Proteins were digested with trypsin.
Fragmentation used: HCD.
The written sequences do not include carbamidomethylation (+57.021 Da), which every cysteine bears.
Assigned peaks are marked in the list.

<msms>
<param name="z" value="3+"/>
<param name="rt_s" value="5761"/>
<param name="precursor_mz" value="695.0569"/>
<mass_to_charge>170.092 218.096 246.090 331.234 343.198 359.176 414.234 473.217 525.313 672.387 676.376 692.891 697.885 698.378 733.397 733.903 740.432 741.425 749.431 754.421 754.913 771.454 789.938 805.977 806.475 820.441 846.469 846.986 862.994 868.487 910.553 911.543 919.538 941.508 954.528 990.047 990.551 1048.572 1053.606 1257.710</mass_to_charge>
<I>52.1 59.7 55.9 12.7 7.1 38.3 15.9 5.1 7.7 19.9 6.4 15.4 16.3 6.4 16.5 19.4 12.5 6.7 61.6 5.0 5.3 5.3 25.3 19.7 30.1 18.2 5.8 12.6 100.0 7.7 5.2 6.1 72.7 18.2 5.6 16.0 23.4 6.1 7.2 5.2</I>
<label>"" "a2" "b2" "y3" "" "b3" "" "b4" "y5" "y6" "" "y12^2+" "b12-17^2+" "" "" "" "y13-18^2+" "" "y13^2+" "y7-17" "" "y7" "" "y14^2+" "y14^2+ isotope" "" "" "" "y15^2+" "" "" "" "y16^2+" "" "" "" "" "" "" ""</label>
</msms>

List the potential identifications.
{"NMINIISRLQEVFGHAIK": "high, 99%"}

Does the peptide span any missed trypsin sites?
n = 1; after R8.

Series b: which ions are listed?
b2, b3 and b4.

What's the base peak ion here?
It is y15^2+ at m/z 862.994: the last 15 residues (NIISRLQEVFGHAIK), charge 2+.